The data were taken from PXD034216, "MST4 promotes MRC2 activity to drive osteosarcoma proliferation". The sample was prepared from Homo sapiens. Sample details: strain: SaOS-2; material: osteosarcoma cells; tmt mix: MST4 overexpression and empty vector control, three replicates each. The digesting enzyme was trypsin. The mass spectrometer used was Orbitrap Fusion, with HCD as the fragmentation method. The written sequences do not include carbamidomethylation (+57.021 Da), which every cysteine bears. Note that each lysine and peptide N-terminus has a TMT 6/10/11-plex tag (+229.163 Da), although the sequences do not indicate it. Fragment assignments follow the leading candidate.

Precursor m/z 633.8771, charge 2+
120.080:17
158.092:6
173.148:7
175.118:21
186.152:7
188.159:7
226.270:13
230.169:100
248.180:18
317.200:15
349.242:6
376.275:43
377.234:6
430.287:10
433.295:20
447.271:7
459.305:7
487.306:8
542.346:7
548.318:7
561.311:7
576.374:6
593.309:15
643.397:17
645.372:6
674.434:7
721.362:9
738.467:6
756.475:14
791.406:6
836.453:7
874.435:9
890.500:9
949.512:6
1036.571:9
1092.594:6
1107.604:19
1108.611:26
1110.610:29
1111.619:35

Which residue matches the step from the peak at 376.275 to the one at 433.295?
Gap of 57.020 observed, consistent with residue mass 57.021 for glycine (G).

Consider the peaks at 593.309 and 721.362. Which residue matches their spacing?
The residue mass of glutamine (Q) is 128.059, which matches the gap of 128.053.

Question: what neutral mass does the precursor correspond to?
A neutral mass of 1265.740 Da follows from (m/z − 1.00728) × 2.

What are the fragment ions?
376.275 y1; 433.295 y2; 674.434 y4; 890.500 y6; 377.234 b1; 593.309 b3; 721.362 b4; 874.435 b6-NH3; 349.242 a1; 120.080 imm F; 230.169 cleaved tag

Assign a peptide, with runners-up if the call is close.
FTDQLGK
Confidence in the match: 99%
Alternative assignments: none in contention

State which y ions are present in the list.
y1, y2, y4 and y6.